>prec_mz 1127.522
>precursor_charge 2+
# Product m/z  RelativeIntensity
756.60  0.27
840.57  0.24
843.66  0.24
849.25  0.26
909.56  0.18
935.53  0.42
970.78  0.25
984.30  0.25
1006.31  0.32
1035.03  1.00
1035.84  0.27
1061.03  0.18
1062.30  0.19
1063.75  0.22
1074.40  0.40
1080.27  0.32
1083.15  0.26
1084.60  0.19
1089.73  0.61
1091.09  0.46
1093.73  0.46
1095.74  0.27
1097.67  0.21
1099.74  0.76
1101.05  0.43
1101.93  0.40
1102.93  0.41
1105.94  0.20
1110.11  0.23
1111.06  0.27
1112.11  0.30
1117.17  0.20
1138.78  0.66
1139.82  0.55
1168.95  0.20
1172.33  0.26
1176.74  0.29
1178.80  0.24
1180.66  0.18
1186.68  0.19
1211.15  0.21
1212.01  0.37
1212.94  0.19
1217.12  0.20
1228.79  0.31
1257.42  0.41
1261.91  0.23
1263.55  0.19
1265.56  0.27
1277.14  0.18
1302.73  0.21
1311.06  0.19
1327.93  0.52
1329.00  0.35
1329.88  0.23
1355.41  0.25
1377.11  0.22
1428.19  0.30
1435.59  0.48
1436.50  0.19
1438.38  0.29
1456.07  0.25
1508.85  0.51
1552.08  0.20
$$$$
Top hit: ADGAAGDGAIQVQEQSAGSGEHAK 90%
PTMs: none
Bond coverage: 3 of 23
Measured neutral mass: 2253.029 Da
Residues the ladder does not order: A1-G3, A4-V12, Q13-S16, A17-K24
Annotation:
756.60: y8
1228.79: y12
1006.31: y21²⁺
909.56: b11-H2O
1265.56: b14-H2O

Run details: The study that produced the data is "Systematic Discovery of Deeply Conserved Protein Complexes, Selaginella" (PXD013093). Sample origin: Selaginella moellendorffii. Sample details: run type: fraction series; material: green tissue; extract: native protein extract, size exclusion chromatography; fraction: SEC fraction 23. Digestion of the proteins employed trypsin. The experiment used Orbitrap Fusion Lumos as its mass spectrometer. Expect fragment mass errors of up to 0.5 m/z.